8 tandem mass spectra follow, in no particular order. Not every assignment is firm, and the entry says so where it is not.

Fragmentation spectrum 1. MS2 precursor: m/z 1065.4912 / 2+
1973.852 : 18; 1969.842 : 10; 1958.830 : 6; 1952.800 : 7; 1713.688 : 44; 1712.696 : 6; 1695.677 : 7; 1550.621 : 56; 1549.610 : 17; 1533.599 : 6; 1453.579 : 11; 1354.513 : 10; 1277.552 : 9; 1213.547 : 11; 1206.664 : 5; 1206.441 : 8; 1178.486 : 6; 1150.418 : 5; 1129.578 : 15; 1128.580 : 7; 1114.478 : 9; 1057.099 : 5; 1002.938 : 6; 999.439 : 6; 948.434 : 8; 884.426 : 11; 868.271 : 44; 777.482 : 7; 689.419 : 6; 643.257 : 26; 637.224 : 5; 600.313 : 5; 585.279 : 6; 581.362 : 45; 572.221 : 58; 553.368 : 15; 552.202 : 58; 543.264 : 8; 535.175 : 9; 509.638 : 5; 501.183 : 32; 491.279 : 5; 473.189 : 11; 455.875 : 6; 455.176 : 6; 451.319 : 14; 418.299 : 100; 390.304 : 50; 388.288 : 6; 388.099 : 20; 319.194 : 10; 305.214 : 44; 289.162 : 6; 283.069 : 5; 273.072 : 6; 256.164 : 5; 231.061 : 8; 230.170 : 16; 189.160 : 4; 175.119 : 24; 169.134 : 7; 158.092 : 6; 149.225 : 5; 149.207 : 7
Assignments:
- y1, 175.12
- y2, 289.16
- y4, 552.20
- y9, 1206.44
- y12, 1549.61
- y13, 1712.70
- b1, 418.30
- b2, 581.36
- b4, 777.48
- y1-NH3, 158.09
- y4-NH3, 535.18
- y6-NH3, 868.27
- a1, 390.30
- a2, 553.37
- cleaved tag, 305.21
Sequences that fit:
* [+304.2071]-IYPVFGTYW[+31.9898]DNC[+45.9877]NR | 0.40

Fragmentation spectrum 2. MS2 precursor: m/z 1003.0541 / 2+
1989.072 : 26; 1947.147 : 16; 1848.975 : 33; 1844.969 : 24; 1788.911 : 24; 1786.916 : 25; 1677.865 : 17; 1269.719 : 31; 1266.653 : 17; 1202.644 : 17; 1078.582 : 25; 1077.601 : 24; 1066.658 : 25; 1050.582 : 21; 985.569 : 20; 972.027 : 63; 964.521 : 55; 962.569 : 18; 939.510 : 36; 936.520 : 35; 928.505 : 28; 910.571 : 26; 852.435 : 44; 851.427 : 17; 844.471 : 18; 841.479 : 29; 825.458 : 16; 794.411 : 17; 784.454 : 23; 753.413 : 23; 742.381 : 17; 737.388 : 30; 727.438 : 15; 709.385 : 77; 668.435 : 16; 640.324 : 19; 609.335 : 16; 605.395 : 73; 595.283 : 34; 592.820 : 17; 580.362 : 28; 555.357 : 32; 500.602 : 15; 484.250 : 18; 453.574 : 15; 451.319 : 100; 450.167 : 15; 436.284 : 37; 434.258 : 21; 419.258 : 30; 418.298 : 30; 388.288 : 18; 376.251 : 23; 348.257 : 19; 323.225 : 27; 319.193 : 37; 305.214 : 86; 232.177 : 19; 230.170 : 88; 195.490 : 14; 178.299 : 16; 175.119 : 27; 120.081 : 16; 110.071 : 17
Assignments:
- y1, 451.32
- y2, 580.36
- y3, 727.44
- y4, 784.45
- y5, 841.48
- y6, 928.51
- b1, 419.26
- b2, 609.34
- b3, 737.39
- b4, 794.41
- b5, 851.43
- b6, 964.52
- b7, 1077.60
- a3, 709.39
- a6, 936.52
- imm F, 120.08
- cleaved tag, 305.21
Sequences that fit:
* (tmtpro)-NW(kyn)QGGILSGGFEK(tmtpro) | 0.90
Calculated monoisotopic mass: 2004.0926 Da
Precursor error: +0.5 ppm
Matched intensity: 34%
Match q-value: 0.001
Source protein: Pyruvate dehydrogenase phosphatase regulatory subunit, mitochondrial (Pdpr, Q7TSQ8)

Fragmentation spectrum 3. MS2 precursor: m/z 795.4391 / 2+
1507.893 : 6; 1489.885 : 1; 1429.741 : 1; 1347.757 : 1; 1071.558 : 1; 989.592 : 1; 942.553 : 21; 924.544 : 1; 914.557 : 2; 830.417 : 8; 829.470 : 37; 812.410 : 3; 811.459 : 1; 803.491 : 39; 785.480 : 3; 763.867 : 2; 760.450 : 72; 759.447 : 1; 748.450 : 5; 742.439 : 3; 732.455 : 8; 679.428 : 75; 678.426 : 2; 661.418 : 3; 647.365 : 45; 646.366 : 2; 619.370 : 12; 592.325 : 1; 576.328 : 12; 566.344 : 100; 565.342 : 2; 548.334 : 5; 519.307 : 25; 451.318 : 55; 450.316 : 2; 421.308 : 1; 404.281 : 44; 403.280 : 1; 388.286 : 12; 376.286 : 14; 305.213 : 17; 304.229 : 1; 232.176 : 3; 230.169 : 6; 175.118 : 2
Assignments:
- y1, 451.32
- y2, 566.34
- y3, 679.43
- y4, 830.42
- y7, 1071.56
- b1, 404.28
- b2, 519.31
- b3, 576.33
- b4, 647.37
- b5, 760.45
- y3-H2O, 661.42
- y4-H2O, 812.41
- b5-H2O, 742.44
- a1, 376.29
- a3, 548.33
- a4, 619.37
- a5, 732.46
- cleaved tag, 305.21
Sequences that fit:
* [+304.2071]-VDGALC[+47.9847]LDK[+304.2071] | 0.40

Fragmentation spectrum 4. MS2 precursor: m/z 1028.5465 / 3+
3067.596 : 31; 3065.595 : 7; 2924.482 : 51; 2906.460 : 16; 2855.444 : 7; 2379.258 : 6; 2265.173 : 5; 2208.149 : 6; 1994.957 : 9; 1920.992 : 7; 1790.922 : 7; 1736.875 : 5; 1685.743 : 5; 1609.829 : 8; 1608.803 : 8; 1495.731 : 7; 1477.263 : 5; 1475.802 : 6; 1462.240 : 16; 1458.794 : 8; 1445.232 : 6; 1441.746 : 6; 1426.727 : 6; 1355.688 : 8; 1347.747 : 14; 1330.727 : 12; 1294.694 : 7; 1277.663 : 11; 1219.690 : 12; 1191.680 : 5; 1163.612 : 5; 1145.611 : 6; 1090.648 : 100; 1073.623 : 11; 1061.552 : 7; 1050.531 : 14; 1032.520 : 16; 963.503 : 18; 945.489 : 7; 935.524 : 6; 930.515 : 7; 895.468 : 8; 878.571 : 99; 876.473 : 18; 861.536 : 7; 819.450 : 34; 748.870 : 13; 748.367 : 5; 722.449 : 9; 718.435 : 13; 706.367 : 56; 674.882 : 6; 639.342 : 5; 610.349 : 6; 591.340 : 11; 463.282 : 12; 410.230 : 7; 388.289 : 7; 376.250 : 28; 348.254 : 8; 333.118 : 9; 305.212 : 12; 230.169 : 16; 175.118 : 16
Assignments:
- y1, 175.12
- y5, 878.57
- y7, 1090.65
- y8, 1219.69
- y8 2+, 610.35
- y9, 1347.75
- y10, 1475.80
- y13, 1920.99
- y16, 2208.15
- y17, 2265.17
- b1, 376.25
- b2, 463.28
- b3, 591.34
- b4, 706.37
- b5, 819.45
- b6, 876.47
- b7, 963.50
- b8, 1050.53
- b9, 1163.61
- b10, 1277.66
- b11, 1495.73
- b12, 1608.80
- b13, 1736.88
- y5-NH3, 861.54
- y7-NH3, 1073.62
- y9-NH3, 1330.73
- y12-NH3 2+, 895.47
- b7-H2O, 945.49
- b8-H2O, 1032.52
- b9-H2O, 1145.61
- a1, 348.25
- internal NW(diox), 333.12
- cleaved tag, 305.21
Sequences that fit:
* (tmtpro)-ASQDIGSSLNW(diox)LQQEPDGTIK(tmtpro)R | 0.90
Calculated monoisotopic mass: 3082.6180 Da
Precursor error: -0.1 ppm
Matched intensity: 65%
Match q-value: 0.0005

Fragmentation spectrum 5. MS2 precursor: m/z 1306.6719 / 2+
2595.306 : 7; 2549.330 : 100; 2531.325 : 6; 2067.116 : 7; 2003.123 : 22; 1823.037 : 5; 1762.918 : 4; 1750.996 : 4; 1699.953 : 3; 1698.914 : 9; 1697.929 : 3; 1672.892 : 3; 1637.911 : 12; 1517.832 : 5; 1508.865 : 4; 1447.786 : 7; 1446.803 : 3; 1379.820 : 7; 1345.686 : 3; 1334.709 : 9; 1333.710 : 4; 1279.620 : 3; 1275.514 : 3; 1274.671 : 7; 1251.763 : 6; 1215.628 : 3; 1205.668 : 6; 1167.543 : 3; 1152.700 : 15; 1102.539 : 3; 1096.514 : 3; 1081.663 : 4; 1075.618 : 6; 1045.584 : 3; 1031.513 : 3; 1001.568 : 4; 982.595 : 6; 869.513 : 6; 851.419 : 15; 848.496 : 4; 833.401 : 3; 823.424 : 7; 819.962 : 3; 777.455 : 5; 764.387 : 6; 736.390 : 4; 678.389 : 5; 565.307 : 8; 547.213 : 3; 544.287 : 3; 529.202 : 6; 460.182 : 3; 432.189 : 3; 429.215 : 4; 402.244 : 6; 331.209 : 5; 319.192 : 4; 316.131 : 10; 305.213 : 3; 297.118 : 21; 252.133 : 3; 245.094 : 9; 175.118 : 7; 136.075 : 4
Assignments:
- y1, 175.12
- y3, 331.21
- y4, 402.24
- y5, 565.31
- y6, 678.39
- y7, 777.46
- y8, 848.50
- y10, 1075.62
- y12, 1333.71
- y13, 1446.80
- y14, 1517.83
- b4, 764.39
- b5, 851.42
- b9, 1279.62
- b5-H2O, 833.40
- b7-CH4SO, 1031.51
- b8-CH4SO, 1102.54
- b9-CH4SO, 1215.63
- a4, 736.39
- a5, 823.42
- p-CH4SO 2+, 1274.67
- imm Y, 136.08
- cleaved tag, 305.21
Sequences that fit:
* (tmtpro)-Q(-nh3)GQYSPM(ox)AIEEQVAVIYAGVR | 0.35
* (tmtpro)-QGQ(-nh3)YSPM(ox)AIEEQVAVIYAGVR | 0.35
* (tmtpro)-Q(-nh3)GQYSP(ox)MAIEEQVAVIYAGVR | 0.05
The fragments leave the site open.

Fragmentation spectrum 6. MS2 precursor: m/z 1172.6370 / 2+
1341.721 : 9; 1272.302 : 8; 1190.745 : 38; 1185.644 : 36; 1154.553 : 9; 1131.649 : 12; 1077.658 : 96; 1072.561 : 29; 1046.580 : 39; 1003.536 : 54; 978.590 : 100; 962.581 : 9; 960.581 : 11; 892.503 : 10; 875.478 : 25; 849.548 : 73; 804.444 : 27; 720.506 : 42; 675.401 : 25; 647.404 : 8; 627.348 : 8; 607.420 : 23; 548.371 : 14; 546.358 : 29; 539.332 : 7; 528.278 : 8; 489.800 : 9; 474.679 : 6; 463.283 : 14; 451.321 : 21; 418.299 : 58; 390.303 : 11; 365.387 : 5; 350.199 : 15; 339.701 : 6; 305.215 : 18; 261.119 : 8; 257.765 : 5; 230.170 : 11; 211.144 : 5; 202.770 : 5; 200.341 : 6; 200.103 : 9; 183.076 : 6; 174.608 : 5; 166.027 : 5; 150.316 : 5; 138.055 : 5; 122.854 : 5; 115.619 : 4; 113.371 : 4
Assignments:
- y1, 451.32
- y2, 607.42
- y3, 720.51
- y4, 849.55
- y5, 978.59
- y6, 1077.66
- y7, 1190.75
- b1, 418.30
- b2, 546.36
- b3, 675.40
- b4, 804.44
- b5, 875.48
- b6, 1003.54
- y5-H2O, 960.58
- a1, 390.30
- a3, 647.40
- internal AQ, 200.10
- internal EELR, 528.28
- cleaved tag, 305.22
Sequences that fit:
* [+304.2071]-IQEEAQC[+45.9877]LVEELRK[+304.2071] with an M+2 precursor | 0.90
Source protein: Cytochrome P450 2B10 (Cyp2b10, P12791)

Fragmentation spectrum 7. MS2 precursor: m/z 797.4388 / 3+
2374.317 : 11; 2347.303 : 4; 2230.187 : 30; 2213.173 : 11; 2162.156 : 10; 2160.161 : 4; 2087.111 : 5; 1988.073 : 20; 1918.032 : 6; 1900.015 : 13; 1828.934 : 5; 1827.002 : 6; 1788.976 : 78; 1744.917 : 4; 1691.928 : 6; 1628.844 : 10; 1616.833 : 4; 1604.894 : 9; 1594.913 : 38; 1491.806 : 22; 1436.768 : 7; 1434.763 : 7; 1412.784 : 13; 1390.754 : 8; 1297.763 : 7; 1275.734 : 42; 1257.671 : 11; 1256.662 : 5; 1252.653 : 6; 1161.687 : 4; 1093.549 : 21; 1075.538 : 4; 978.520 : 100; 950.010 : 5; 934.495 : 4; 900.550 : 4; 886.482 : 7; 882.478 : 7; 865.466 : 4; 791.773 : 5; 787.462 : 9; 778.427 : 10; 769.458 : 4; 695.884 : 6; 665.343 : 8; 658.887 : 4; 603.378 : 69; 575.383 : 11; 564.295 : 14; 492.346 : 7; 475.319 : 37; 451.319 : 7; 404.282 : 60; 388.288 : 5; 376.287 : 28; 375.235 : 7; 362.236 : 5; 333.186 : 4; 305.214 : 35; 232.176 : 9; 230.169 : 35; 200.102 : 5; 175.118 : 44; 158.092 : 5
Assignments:
- y1, 175.12
- y3, 333.19
- y10, 978.52
- y11, 1093.55
- y15, 1827.00
- b1, 362.24
- b3, 564.30
- b4, 665.34
- b5, 778.43
- b6, 865.47
- b7, 1297.76
- b8, 1412.78
- y1-NH3, 158.09
- y11-H2O, 1075.54
- cleaved tag, 305.21
Sequences that fit:
* (tmtpro)-GSDTISK(tmtpro)N(deam)GTLSSVTSAR | 0.99
Calculated monoisotopic mass: 2389.2946 Da
Precursor error: -0.0 ppm
Matched intensity: 28%
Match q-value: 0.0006
Source protein: Endothelial cell-selective adhesion molecule (Esam, Q925F2)

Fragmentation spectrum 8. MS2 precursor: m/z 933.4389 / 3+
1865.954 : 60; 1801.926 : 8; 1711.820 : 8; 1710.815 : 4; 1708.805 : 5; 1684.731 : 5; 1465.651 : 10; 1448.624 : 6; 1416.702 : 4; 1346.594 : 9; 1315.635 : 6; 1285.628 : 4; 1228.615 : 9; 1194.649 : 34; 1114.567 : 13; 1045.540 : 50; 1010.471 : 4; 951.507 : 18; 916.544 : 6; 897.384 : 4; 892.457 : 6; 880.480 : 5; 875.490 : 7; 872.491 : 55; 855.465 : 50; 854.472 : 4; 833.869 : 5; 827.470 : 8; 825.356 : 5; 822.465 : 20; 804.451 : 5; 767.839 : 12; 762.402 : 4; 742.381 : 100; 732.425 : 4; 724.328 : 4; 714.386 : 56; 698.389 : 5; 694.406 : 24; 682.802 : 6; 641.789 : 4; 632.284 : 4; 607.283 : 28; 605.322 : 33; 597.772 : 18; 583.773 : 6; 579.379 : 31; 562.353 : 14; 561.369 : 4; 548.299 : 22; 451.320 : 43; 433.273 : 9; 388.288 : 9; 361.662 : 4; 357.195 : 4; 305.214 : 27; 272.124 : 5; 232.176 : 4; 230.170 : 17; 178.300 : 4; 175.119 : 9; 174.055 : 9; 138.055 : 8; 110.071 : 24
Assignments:
- y1, 451.32
- y2, 579.38
- y3, 694.41
- y4, 822.47
- y5, 951.51
- y6, 1114.57
- y7, 1228.62
- y8, 1315.64
- y9, 1416.70
- b1, 433.27
- b2, 548.30
- b3, 605.32
- b4, 742.38
- b5, 855.47
- b6, 1045.54
- b7 2+, 597.77
- b12, 1684.73
- y2-H2O, 561.37
- y2-NH3, 562.35
- y4-H2O, 804.45
- b8-H2O 2+, 632.28
- b9-H2O 2+, 682.80
- b10-H2O, 1465.65
- b12-H2O 2+, 833.87
- a4, 714.39
- a5, 827.47
- imm H, 110.07
- cleaved tag, 305.21
Sequences that fit:
* [+304.2071]-QDGHLW[+3.9949]C[+45.9877]STTSNYEQDQK[+304.2071] | 0.40

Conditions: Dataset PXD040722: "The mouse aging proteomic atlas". Species of origin: Mus musculus. Protease used: trypsin. The mass spectrometer used for acquisition was Orbitrap Fusion Lumos.